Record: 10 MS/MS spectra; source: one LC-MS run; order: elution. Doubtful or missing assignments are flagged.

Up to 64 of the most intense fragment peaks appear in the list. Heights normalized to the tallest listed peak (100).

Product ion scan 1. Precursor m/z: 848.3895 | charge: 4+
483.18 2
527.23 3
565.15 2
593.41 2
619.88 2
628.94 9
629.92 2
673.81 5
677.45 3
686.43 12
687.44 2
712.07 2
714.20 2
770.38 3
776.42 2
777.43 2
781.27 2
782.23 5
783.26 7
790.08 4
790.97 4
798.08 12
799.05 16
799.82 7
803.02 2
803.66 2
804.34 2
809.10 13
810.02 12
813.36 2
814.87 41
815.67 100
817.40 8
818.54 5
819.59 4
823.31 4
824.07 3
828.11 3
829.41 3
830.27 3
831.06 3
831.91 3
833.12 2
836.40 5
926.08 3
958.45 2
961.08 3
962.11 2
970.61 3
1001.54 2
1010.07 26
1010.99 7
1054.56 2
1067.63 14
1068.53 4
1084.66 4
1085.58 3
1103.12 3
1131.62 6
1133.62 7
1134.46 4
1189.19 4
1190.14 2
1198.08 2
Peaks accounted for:
1010.07 → y19^2
1067.63 → y20^2
686.43 → b15^2
628.94 → b14^2
817.40 → a9
1131.62 → y22^2
1189.19 → y23^2
961.08 → y19-98^2
770.38 → b17^2
1103.12 → y21^2
677.45 → b7
926.08 → y17^2
Best hit: ASAPRPPPAPADGADPAPVEESEARPDGEGS(ph)PSK with an M+1 precursor
How sure: possible
Other possibilities: ASAPRPPPAPADGADPAPVEES(ph)EARPDGEGSPSK with an M+1 precursor [unlikely]; ASAPRPPPAPADGADPAPVEESEARPDGEGSPS(ph)K with an M+1 precursor [unlikely]

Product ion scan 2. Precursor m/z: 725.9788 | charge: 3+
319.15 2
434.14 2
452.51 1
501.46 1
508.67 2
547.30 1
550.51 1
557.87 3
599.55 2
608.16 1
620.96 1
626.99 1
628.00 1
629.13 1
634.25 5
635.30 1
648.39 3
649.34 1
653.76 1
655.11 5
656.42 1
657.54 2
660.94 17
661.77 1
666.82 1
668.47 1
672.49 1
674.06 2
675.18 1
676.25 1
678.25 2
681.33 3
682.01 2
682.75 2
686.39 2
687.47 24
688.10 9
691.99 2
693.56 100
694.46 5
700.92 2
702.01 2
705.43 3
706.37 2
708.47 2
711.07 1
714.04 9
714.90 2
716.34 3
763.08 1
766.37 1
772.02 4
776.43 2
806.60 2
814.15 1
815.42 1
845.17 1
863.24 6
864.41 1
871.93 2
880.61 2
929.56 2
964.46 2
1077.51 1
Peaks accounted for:
693.56 → prec-98^3
687.47 → b12-98^2
634.25 → y6
772.02 → b13^2
648.39 → b10-18^2
705.43 → y7
557.87 → b9-98^2
319.15 → y3
700.92 → b11^2
880.61 → b16-98^2
964.46 → y10
706.37 → y7 iso1
635.30 → y6 iso1
Best hit: LS(ph)RS(ph)RTAS(ph)LTSAASIDGSR
How sure: possible
Other possibilities: LS(ph)RSRT(ph)AS(ph)LTSAASIDGSR [unlikely]; LSRS(ph)RT(ph)AS(ph)LTSAASIDGSR [unlikely]; LS(ph)RS(ph)RT(ph)ASLTSAASIDGSR [unlikely]

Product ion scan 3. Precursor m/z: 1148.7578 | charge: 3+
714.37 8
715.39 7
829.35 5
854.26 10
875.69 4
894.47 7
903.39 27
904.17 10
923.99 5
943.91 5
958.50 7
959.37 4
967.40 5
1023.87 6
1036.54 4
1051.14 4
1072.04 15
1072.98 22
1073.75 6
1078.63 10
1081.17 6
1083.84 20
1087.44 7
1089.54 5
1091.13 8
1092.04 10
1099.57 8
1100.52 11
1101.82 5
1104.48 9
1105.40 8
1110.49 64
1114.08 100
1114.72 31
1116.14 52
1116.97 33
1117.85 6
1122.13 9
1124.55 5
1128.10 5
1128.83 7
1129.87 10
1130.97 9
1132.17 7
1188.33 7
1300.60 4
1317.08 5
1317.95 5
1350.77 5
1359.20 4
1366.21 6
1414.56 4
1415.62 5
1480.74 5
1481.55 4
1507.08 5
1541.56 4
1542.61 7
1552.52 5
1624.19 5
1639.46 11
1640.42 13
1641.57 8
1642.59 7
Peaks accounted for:
1116.14 → prec-98^3
903.39 → y16^2 or b17-98^2
1639.46 → b15
714.37 → y7
1128.83 → b20^2
1087.44 → y10
829.35 → y8
1415.62 → y25^2
1317.08 → b24-98^2
1414.56 → b25^2
1300.60 → y12-17
Best hit: ELVGDTGS(ph)QEGDNEQPS(ph)GS(ph)ETEEDPSASPQK
How sure: unlikely
Other possibilities: ELVGDT(ph)GSQEGDNEQPS(ph)GS(ph)ETEEDPSASPQK [unlikely]; ELVGDTGS(ph)QEGDNEQPSGS(ph)ET(ph)EEDPSASPQK [unlikely]; ELVGDT(ph)GSQEGDNEQPSGS(ph)ET(ph)EEDPSASPQK [unlikely]

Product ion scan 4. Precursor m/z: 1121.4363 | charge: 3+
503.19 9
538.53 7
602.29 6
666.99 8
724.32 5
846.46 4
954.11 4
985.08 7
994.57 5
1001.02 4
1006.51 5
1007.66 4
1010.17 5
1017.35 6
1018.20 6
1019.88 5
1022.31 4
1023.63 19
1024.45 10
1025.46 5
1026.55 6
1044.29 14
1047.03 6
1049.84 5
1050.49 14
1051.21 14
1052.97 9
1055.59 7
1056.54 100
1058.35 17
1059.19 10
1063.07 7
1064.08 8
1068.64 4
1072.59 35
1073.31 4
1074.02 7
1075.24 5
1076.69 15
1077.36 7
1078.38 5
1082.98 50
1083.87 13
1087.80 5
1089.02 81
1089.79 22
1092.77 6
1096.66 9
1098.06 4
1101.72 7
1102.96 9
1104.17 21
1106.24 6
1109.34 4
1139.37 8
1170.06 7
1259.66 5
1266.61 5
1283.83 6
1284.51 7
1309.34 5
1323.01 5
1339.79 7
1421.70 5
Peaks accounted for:
1089.02 → prec-98^3
1023.63 → y18-18^2 or y18-17^2
1058.35 → y10-17
1059.19 → y10-17 iso1
503.19 → y5
1139.37 → b12
1170.06 → y20^2
1283.83 → y22^2
846.46 → y8
Best hit: GTGPGGQLQDLDC(cam)S(ph)S(ph)S(ph)DDEGATQNTKPSATK
How sure: unlikely
Other possibilities: GT(ph)GPGGQLQDLDC(cam)SS(ph)S(ph)DDEGATQNTKPSATK [unlikely]; GT(ph)GPGGQLQDLDC(cam)S(ph)S(ph)SDDEGATQNTKPSATK [unlikely]; GT(ph)GPGGQLQDLDC(cam)S(ph)SS(ph)DDEGATQNTKPSATK [unlikely]

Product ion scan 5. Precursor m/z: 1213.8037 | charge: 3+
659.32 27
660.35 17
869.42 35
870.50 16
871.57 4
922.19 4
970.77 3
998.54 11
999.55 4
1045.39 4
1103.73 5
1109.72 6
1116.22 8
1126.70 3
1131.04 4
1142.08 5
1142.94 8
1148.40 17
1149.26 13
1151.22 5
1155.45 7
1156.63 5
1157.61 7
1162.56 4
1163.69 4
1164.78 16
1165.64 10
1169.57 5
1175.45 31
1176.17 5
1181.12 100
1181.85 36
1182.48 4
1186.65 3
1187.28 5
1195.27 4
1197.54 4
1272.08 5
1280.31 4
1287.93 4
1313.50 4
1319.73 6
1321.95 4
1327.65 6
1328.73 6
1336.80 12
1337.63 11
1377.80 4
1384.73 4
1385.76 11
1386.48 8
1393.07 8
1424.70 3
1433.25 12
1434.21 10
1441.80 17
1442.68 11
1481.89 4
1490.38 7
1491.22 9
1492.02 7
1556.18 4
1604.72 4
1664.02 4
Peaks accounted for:
1181.12 → prec-98^3
869.42 → y9
659.32 → y7
1441.80 → b25-98^2
870.50 → y9 iso1
1336.80 → b23-98^2
998.54 → y10
1385.76 → b23^2
1155.45 → b10
1319.73 → y24-98^2
1156.63 → b10 iso1
1272.08 → b22-98^2
999.55 → y10 iso1
1126.70 → y11
Best hit: SQSELDDQHDYDS(ph)VAS(ph)DEDTDQEPLPSAGATR with an M+1 precursor
How sure: unlikely
Other possibilities: SQSELDDQHDYDS(ph)VASDEDT(ph)DQEPLPSAGATR with an M+1 precursor [unlikely]; SQSELDDQHDYDSVAS(ph)DEDT(ph)DQEPLPSAGATR with an M+1 precursor [unlikely]; S(ph)QSELDDQHDYDSVAS(ph)DEDTDQEPLPSAGATR with an M+1 precursor [unlikely]

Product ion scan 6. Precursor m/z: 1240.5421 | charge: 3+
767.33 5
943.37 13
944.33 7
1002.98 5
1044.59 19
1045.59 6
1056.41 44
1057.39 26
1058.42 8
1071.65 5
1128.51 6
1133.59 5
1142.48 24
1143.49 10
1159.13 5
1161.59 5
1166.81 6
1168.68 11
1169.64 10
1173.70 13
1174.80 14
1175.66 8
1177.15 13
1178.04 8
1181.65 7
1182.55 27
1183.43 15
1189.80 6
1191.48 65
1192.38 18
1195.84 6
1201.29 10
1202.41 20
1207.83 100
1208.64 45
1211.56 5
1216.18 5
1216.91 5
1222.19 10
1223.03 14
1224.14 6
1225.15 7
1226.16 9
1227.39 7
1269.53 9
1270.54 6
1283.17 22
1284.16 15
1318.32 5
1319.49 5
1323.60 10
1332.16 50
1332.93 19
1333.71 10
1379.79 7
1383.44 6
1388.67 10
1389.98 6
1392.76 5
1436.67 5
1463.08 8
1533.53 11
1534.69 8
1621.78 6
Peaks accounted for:
1207.83 → prec-98^3
1191.48 → b30^3
1332.16 → y22^2
1056.41 → b9
1057.39 → b9 iso1
1283.17 → y22-98^2 or y21^2
1044.59 → b18-98^2
943.37 → b8
1533.53 → y13
1168.68 → y19^2
1388.67 → y23^2
1269.53 → y11
1226.16 → y20^2
1534.69 → y13 iso1
944.33 → b8 iso1
1225.15 → b21-98^2
1383.44 → b12
1270.54 → y11 iso1
767.33 → y13^2
1318.32 → b23-98^2
1436.67 → y12
1002.98 → b17^2
Best hit: LHESEEAFIPDDSSQYRT(ph)PS(ph)PGEQQQVQEVK with an M+1 precursor
How sure: possible
Other possibilities: LHESEEAFIPDDS(ph)SQYRTPS(ph)PGEQQQVQEVK with an M+1 precursor [unlikely]; LHESEEAFIPDDSS(ph)QYRTPS(ph)PGEQQQVQEVK with an M+1 precursor [unlikely]

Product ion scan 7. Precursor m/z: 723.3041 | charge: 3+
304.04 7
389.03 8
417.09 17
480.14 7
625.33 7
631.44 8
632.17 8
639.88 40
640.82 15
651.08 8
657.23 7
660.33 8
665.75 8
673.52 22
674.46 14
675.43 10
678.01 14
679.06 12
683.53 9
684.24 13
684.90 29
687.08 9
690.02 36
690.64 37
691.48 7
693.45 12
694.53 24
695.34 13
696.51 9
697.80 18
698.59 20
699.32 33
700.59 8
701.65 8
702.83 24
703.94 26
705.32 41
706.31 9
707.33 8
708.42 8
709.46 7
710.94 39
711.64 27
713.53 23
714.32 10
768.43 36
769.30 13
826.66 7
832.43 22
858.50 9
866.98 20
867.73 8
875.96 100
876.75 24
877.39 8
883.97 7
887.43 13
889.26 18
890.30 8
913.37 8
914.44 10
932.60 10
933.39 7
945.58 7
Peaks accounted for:
875.96 → y16^2
639.88 → y11^2
690.64 → prec-98^3
768.43 → y14^2
832.43 → y15^2
889.26 → b9
417.09 → b4
932.60 → y17^2
632.17 → b6
890.30 → b9 iso1
945.58 → b18^2
304.04 → b3
480.14 → y4
Best hit: GDMISQSGLS(ph)NSTESLDSMK with an M+1 precursor
How sure: unlikely
Other possibilities: GDMISQSGLSNS(ph)TESLDSMK with an M+1 precursor [unlikely]; GDMISQSGLSNST(ph)ESLDSMK with an M+1 precursor [unlikely]; GDMISQSGLSNSTES(ph)LDSMK with an M+1 precursor [unlikely]

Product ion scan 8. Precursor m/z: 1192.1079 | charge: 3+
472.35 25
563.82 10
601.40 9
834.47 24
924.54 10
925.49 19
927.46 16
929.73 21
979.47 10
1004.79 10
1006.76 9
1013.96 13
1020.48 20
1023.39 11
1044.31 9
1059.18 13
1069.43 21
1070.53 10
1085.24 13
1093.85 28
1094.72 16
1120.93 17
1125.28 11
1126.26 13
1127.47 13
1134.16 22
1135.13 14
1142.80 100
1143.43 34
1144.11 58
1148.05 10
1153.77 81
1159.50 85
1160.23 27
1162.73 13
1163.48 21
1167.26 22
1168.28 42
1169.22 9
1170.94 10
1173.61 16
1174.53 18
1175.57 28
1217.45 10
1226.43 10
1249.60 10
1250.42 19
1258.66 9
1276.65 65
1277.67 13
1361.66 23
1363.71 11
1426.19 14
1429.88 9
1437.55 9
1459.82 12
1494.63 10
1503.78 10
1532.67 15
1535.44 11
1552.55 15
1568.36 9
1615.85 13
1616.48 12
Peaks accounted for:
1159.50 → prec-98^3
1153.77 → b21-18^2
1276.65 → y21^2
1175.57 → y19^2
472.35 → y4
834.47 → y13^2
1361.66 → y23^2
1069.43 → y9
1020.48 → y17^2
1250.42 → y10
927.46 → y15^2
1426.19 → y24^2
1615.85 → y27^2
1085.24 → y18^2
1162.73 → b21^2
1535.44 → b14
1023.39 → b10
1070.53 → y9 iso1
1226.43 → y20^2
1437.55 → b14-98
601.40 → y5
Best hit: GSAES(ph)PDEGITTT(ph)EGEGEC(cam)EQT(ph)PEELEPVEK
How sure: possible
Other possibilities: GSAES(ph)PDEGITT(ph)TEGEGEC(cam)EQT(ph)PEELEPVEK [unlikely]; GSAES(ph)PDEGIT(ph)TTEGEGEC(cam)EQT(ph)PEELEPVEK [unlikely]; GS(ph)AESPDEGITTT(ph)EGEGEC(cam)EQT(ph)PEELEPVEK [unlikely]

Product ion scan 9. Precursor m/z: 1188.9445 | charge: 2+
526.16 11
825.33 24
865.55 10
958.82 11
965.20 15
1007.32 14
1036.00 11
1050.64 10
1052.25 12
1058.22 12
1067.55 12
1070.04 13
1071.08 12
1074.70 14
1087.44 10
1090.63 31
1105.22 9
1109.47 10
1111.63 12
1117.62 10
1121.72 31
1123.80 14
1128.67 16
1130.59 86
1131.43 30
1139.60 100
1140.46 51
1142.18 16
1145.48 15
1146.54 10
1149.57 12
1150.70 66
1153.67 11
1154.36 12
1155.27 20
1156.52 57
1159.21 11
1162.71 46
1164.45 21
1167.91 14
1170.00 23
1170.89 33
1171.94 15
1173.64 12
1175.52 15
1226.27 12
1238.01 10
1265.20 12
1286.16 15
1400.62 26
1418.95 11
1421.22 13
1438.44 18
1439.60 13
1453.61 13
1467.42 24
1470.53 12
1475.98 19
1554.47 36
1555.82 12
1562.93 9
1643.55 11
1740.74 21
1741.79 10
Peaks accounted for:
1139.60 → prec-98^2
1150.70 → y9
1554.47 → y13
1467.42 → y12
825.33 → y7-98
1740.74 → y14
1007.32 → y16^2
1453.61 → b13
1226.27 → b11
1067.55 → y18-98^2
526.16 → y4
1741.79 → y14 iso1
Best hit: SGMSSWWSSDDNLDS(ph)DSTYR with an M+1 precursor
How sure: probable
Other possibilities: SGMSSWWSSDDNLDSDS(ph)TYR with an M+1 precursor [unlikely]
Monoisotopic mass: 2374.8686 Da; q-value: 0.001

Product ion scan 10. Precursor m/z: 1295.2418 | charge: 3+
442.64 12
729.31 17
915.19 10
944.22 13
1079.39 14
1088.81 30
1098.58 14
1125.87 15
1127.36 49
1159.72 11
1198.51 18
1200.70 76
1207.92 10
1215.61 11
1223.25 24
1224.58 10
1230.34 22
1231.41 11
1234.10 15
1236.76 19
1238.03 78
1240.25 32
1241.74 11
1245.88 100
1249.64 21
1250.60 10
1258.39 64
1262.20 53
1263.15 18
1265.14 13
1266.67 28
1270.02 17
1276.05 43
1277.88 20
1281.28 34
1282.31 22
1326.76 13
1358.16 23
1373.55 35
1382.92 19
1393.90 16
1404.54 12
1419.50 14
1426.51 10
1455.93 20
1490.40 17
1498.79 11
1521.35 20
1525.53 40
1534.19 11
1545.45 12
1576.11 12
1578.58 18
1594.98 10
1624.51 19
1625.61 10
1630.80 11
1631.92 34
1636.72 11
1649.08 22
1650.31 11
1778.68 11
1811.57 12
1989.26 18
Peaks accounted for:
1127.36 → y20^2
1240.25 → y22^2
1624.51 → y14
729.31 → y13^2
1404.54 → b13
1545.45 → b28^2
1498.79 → y27^2
1630.80 → b15 or y29^2
1625.61 → y14 iso1
Best hit: APMPLLPS(ph)PPPPEPESSEDPIS(ph)PPEPQDLSSSIC(cam)K with an M+1 precursor
How sure: unlikely

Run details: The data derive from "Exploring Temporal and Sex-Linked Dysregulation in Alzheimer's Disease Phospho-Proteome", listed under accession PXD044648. The material is from Mus musculus. Global hippocampal phosphoproteome profiling of the 5XFAD familial Alzheimer's disease mouse model versus wild-type mice across three ages (three, six and nine months) with equal numbers of males and females. These runs belong to the nine-month time point. The sample: material: hippocampus; time: 9 months of age; extract: TiO2-enriched phosphopeptides. The peptides come from proteins digested with trypsin. Fragment spectra were generated by CID and measured on LTQ Orbitrap Elite. Fragment m/z values are accurate only to about 0.5.